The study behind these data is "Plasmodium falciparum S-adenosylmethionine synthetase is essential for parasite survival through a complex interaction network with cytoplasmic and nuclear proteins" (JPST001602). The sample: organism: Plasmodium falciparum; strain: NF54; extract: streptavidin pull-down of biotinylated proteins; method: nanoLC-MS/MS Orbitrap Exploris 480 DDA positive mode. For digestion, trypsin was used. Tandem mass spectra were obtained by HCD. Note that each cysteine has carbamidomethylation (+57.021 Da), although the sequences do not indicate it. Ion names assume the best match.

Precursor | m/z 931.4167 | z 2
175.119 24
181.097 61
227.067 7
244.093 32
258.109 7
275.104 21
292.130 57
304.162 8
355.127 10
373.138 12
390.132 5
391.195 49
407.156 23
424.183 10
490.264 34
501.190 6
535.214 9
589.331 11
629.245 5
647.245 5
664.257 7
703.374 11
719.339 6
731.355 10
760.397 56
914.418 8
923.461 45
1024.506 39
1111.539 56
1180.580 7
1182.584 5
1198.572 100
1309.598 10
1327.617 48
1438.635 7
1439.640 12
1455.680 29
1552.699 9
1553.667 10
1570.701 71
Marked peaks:
mz,ion
175.119,y1 +R
304.162,y2 +E
391.195,y3 +S
490.264,y4 +V
589.331,y5 +V
703.374,y6 +N
760.397,y7 +G
923.461,y8 +Y
1024.506,y9 +T
1111.539,y10 +S
1198.572,y11 +S
1327.617,y12 +E
1455.680,y13 +Q
1570.701,y14 +D
292.130,b2 +YQ
407.156,b3 +D
535.214,b4 +Q
664.257,b5 +E
1309.598,y12-H2O
1438.635,y13-NH3
719.339,y13-H2O++
1552.699,y14-H2O
1553.667,y14-NH3
275.104,b2-NH3
390.132,b3-NH3
244.093,internal QD
258.109,internal QE
355.127,internal DQE-H2O
373.138,internal DQE
Matches:
* YQDQESSTYGNVVSER: 0.99
PTMs: none | Molecular formula: C77H116N22O32 | Error: +3.4 ppm | Intensity explained: 86% | Cleavages seen: 14 of 15 | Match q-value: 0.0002